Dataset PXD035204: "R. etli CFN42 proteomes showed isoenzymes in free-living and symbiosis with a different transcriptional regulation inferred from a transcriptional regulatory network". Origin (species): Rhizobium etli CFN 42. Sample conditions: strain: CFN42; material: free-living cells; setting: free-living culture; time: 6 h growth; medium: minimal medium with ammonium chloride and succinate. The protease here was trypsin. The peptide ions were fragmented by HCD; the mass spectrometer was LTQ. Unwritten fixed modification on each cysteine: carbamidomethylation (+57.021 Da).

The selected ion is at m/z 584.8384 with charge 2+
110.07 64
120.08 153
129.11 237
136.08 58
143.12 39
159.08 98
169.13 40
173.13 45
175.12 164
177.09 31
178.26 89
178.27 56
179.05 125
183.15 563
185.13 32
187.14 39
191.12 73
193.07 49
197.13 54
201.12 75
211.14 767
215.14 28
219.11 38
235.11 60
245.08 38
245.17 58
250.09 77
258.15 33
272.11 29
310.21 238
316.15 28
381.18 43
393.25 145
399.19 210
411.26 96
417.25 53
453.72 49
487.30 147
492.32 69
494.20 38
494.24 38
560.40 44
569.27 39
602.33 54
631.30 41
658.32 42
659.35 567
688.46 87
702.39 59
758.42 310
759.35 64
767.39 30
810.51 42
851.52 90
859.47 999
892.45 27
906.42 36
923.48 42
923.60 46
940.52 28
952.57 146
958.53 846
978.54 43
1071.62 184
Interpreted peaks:
* 173.13 = internal VT-CO
* 175.12 = y1
* 183.15 = a2
* 201.12 = internal VT
* 211.14 = b2
* 258.15 = internal TVG
* 310.21 = b3
* 393.25 = b4-H2O
* 411.26 = b4
* 487.30 = y4
* 492.32 = b5-H2O
* 602.33 = y5
* 659.35 = y6
* 758.42 = y7
* 859.47 = y8
* 940.52 = y9-H2O
* 958.53 = y9
* 1071.62 = y10
Match: PLVTVGDVVNR
Certainty: very strong
Lower-ranked matches: none in contention
Calculated mass: 1167.6612 Da | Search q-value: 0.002 | Taxon: Rhizobium etli | Observed mass: 1167.662 Da | Order not shown by the fragments: V8-N10